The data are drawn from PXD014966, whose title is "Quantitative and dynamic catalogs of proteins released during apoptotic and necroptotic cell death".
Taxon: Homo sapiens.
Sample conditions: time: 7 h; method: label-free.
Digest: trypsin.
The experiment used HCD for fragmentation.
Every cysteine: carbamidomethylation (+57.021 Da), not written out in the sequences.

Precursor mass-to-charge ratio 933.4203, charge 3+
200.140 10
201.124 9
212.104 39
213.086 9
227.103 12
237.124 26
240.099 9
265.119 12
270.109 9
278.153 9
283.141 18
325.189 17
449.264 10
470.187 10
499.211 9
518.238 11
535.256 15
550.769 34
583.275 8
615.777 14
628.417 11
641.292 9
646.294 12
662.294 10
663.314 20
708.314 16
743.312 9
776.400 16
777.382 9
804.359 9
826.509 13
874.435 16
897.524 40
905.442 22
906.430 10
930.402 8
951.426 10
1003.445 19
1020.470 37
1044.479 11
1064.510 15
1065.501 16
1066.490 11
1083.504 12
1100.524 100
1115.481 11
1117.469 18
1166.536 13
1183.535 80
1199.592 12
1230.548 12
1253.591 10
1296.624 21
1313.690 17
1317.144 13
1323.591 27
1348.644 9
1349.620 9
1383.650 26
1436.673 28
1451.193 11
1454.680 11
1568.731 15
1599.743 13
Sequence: N[Deamidated]GKPENNTM[Oxidation]NINASIYDEIQQEMK
Assignment confidence: about even, 60%
Could also be: NGKPEN[Deamidated]NTM[Oxidation]NINASIYDEIQQEMK, less likely, 20%
Neutral mass: 2797.239 Da
Peak identities, assuming the first:
y2 278.153
b3-H2O 283.141
y4 535.256
b11^2 615.777
b6 641.292
y5-NH3 646.294
y5 663.314
b13^2 708.314
y6 776.400
y7 905.442
y8-NH3 1003.445
y8 1020.470
b10 1117.469
y9 1183.535
b11 1230.548
y10 1296.624
y11 1383.650
y12-H2O 1436.673
y12 1454.680
y13 1568.731